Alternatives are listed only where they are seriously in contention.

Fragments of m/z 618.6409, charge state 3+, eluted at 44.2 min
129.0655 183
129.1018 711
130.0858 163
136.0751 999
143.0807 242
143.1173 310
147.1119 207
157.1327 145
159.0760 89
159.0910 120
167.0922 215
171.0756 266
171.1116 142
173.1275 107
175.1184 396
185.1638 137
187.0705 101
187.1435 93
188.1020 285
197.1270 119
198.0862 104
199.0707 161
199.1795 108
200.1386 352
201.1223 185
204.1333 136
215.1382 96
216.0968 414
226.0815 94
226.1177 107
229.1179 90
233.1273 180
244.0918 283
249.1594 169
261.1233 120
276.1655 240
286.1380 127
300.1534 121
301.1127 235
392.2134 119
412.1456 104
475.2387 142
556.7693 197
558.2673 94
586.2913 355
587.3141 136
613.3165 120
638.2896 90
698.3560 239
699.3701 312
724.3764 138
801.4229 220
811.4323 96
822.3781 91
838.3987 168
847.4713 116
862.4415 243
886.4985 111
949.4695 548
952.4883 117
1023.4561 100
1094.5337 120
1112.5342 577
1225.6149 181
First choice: NTNEGLIYSYIH[Carbamidomethyl]TGSK (0.90)
Formula: C81H124N22O28; Theoretical neutral mass: 1852.8955 Da; Share of listed intensity explained: 56%; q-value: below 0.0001; Species: Phaeodactylum tricornutum; Observed mass: 1852.901 Da; Order not fixed by the main ion series: N1-T2, N3-L6, T13-S15
Labelled peaks:
m/z 147.1119: y1+ +K
m/z 392.2134: y4+ +TGS
m/z 586.2913: y5+ +H[Carbamidomethyl]
m/z 699.3701: y6+ +I
m/z 862.4415: y7+ +Y
m/z 949.4695: y8+ +S
m/z 475.2387: y8++
m/z 1112.5342: y9+ +Y
m/z 556.7693: y9++
m/z 1225.6149: y10+ +I
m/z 613.3165: y10++
m/z 216.0968: b2+ +NT
m/z 129.1018: y1-H2O+
m/z 130.0858: y1-NH3+
m/z 198.0862: b2-H2O+
m/z 199.0707: b2-NH3+
m/z 188.1020: a2+
m/z 143.1173: int GL-CO
m/z 159.0760: int TG
m/z 171.1116: int GL
m/z 187.0705: int EG
m/z 226.0815: int NE-H2O
m/z 244.0918: int NE
m/z 300.1534: int EGL
m/z 301.1127: int NEG
m/z 558.2673: int SYIH[Carbamidomethyl]
m/z 136.0751: imm(Y)

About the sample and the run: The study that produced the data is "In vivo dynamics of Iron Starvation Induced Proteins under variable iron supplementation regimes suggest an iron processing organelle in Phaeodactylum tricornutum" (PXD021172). In terms of species, the sample is from Phaeodactylum tricornutum. Recorded for this sample: material: cells. Proteolysis: trypsin. Note that the instrument was Q Exactive Plus.